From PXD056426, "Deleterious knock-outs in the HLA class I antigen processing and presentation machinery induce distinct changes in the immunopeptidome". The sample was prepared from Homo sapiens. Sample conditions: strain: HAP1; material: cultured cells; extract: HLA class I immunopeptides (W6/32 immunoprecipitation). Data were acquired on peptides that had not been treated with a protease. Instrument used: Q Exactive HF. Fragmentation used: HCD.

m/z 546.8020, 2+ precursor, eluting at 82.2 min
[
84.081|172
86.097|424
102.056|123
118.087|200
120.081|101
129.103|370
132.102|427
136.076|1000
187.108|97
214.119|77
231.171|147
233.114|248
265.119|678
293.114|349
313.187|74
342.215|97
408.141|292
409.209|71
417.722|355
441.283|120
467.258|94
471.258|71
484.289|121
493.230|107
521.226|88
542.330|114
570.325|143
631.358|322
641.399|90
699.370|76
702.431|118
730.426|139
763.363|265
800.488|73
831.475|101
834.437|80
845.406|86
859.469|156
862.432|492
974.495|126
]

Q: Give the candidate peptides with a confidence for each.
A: YEDIKNVVL, confident, 99%

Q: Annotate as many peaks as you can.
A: 84.081 is Imm-K-17 | 86.097 is Imm-L/I | 102.056 is Imm-E | 132.102 is y1 | 136.076 is Imm-Y | 214.119 is NV internal | 231.171 is y2 | 265.119 is a2 | 293.114 is b2 | 313.187 is NVV internal | 342.215 is KNV internal | 408.141 is b3 | 441.283 is KNVV internal | 471.258 is DIKN internal | 493.230 is a4 | 521.226 is b4 | 763.363 is b6 | 800.488 is y7 | 834.437 is a7 | 845.406 is b7-17 | 862.432 is b7

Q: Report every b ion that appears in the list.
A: b2, b3, b4, b6 and b7.

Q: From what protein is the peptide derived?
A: Carnosine N-methyltransferase (CARNMT1, Q8N4J0), residues 361 to 369.

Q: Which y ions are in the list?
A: y1, y2 and y7.